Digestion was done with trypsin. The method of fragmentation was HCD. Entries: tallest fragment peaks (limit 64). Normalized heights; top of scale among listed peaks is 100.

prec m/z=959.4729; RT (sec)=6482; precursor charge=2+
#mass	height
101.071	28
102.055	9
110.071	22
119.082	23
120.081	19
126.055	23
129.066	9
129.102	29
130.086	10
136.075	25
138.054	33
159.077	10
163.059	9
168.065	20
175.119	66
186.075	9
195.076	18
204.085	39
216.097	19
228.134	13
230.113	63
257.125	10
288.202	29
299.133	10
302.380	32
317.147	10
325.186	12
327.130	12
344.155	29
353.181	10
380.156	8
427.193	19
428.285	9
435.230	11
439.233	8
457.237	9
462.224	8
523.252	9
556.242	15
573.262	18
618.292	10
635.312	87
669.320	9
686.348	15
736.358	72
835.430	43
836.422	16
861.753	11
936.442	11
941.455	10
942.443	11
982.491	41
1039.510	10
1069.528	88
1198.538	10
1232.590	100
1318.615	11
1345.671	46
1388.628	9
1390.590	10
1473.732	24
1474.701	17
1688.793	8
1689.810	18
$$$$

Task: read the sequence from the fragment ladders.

In neutral form, the 2+ precursor at m/z 959.4729 has a mass of 1916.931 Da.

In the y series, reading runs from the C-terminus and begins at water plus a proton (19.018):
y1 175.119: +156.101 = R
y ion 635.312: +460.193 = a gap (residues unknown)
y ion 736.358: +101.046 = T
y ion 835.430: +99.072 = V
y ion 982.491: +147.061 = F
y ion 1069.528: +87.037 = S
y ion 1232.590: +163.062 = Y
y ion 1345.671: +113.081 = L/I
y ion 1473.732: +128.061 = Q
Step from the last y ion to MH+: 444.21 = a gap (residues unknown)

b series (read from the N-terminus; start 1.007, a proton):
b2 230.113: +229.106 = tentatively Q + T, order unknown
b3 317.147: +87.034 = S
b5 573.262: +256.115 = perhaps Q + Q
b6 686.348: +113.086 = L/I
b8 936.442: +250.094 = tentatively S + Y, order unknown

Across the two ladders, b 317.147 to the complement of y 1473.732: 128.07 = Q

What the steps support is <229.106>SQQLYSFVT<460.193>R; they leave the rest open. Mass does not tell L from I, so L stands for either.

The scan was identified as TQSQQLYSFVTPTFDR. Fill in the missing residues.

- TQ: calculated 229.106, observed 229.106
- PTFD: calculated 460.196, observed 460.193
The whole peptide comes to 1916.927 Da, against 1916.931 measured.

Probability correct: 99%
Fragment assignments:
| m/z | ion |
|---|---|
| 101.071 | immonium Q |
| 120.081 | immonium F |
| 136.075 | immonium Y |
| 175.119 | y1 |
| 216.097 | int. QS |
| 230.113 | b2 |
| 257.125 | int. QQ |
| 299.133 | b3-H2O |
| 317.147 | b3 |
| 344.155 | int. QSQ |
| 427.193 | b4-H2O |
| 457.237 | int. SQQL |
| 556.242 | b5-NH3 |
| 573.262 | b5 |
| 618.292 | y5-NH3 |
| 635.312 | y5 |
| 669.320 | b6-NH3 |
| 686.348 | b6 |
| 736.358 | y6 |
| 835.430 | y7 |
| 836.422 | y7 isotope |
| 936.442 | b8 |
| 982.491 | y8 |
| 1069.528 | y9 |
| 1232.590 | y10 |
| 1345.671 | y11 |
| 1473.732 | y12 |